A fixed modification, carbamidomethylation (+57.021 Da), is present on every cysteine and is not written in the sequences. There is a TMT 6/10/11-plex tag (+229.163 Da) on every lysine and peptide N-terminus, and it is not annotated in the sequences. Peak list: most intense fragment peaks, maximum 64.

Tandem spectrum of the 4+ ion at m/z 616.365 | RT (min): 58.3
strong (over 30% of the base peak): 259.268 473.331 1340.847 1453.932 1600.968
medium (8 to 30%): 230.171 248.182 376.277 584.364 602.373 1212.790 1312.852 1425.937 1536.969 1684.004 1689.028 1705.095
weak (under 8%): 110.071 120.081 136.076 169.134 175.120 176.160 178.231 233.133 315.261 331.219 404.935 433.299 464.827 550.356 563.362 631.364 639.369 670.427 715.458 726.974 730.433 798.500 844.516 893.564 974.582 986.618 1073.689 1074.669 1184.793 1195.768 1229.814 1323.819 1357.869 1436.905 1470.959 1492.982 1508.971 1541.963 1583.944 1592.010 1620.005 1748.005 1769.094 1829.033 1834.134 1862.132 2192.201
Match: KRNEILQLM[+15.9949]M[+15.9949]IEPK
Assignment confidence: 99%
Modifications: oxidation on M9 and oxidation on M10
Monoisotopic mass: 2461.4369 Da
Share of listed intensity explained: 70%
Bonds covered: 10 of 13
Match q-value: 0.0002
Protein: Vegetative protein 296 (sufC, P80866)
Position in protein: 154-167
Organism: Bacillus subtilis
Measured neutral mass: 2461.431 Da
Annotation: b7 (1340.847), b8 (1453.932), y2 (473.331), b9 (1600.968), b9-CH4SO (1536.969), a7 (1312.852), b6 (1212.790), y1 (376.277), tag ion (230.171), a8 (1425.937), y3-H2O (584.364), y3 (602.373), b10-CH4SO (1684.004), b4 (986.618), y4 (715.458), b9-NH3 (1583.944), b10 (1748.005), a6 (1184.793), b7-NH3 (1323.819), b8-NH3 (1436.905), b5²⁺ (550.356), b6-NH3 (1195.768), y5-CH4SO (798.500), b6³⁺ (404.935)

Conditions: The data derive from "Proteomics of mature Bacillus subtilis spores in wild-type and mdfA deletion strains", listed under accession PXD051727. Organism: Bacillus subtilis PY79. Conditions of this sample: strain: PY79; material: mature spores; extract: high pH reversed-phase peptide fraction; fraction: 7. The peptides result from digestion with trypsin. MS instrument: Orbitrap Fusion.